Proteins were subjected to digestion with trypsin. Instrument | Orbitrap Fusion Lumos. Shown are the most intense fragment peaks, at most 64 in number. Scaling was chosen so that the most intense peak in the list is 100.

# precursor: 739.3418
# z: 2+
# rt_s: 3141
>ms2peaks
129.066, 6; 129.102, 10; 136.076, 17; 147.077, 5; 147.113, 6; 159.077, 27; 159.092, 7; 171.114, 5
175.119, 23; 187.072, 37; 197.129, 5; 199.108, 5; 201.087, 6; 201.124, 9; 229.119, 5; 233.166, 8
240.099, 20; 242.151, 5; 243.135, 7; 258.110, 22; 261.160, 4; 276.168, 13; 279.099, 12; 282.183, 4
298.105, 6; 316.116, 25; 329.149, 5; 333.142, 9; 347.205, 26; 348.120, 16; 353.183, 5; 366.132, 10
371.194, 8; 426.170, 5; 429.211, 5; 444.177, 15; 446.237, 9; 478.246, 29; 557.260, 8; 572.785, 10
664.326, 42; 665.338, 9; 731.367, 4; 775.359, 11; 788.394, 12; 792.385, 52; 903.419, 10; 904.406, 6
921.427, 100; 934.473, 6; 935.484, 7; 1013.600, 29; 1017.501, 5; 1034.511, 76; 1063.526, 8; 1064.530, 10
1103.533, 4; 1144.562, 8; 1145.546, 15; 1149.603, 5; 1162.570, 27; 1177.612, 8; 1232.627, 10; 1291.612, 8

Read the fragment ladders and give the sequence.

Precursor (2+) at m/z 739.3418: neutral mass 1476.669 Da.

y series | from C-terminus | start H2O + H+ (19.018):
y1 175.119: +156.101 = R
y2 276.168: +101.049 = T
y3 347.205: +71.037 = A
y4 478.246: +131.041 = M
y5 664.326: +186.080 = W
y6 792.385: +128.059 = Q
y7 921.427: +129.042 = E
y8 1034.511: +113.084 = L/I
y9 1162.570: +128.059 = Q
y10 1291.612: +129.042 = E
Between the last y ion and the whole peptide (MH+): 186.06 = a gap that fits W, or A + D, or E + G (order open)

b ladder, read from the N-terminal end, beginning with a proton (1.007):
b? 187.072: +186.065 = a gap that fits W, or A + D, or E + G (order open)
b? 316.116: +129.044 = E
b? 444.177: +128.061 = Q
b? 557.260: +113.083 = L/I

From these steps alone: {186.065}EQLEQWMATR. L is written for L/I.

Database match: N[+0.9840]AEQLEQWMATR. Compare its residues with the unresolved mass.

- N[+0.9840]A: calculated 186.064, observed 186.065
Total: 1476.667 Da calculated, 1476.669 Da from the precursor.

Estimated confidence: very high
Fragment annotation: y1 +R at 175.119, y2 +T at 276.168, y3 +A at 347.205, y4 +M at 478.246, y5 +W at 664.326, y6 +Q at 792.385, y7 +E at 921.427, y8 +L at 1034.511, y9 +Q at 1162.570, y10 +E at 1291.612, b2 +N[+0.9840]A at 187.072, b3 +E at 316.116, b4 +Q at 444.177, b5 +L at 557.260, y6-NH3 at 775.359, y7-H2O at 903.419, y7-NH3 at 904.406, y9-H2O at 1144.562, y9-NH3 at 1145.546, y9-H2O²⁺ at 572.785, b3-H2O at 298.105, a2 at 159.077, int. AE at 201.087, int. EQ-H2O at 240.099, int. QL at 242.151, int. LE at 243.135, int. EQ at 258.110, int. AEQ at 329.149, int. EQL-H2O at 353.183, int. EQL at 371.194, imm W at 159.092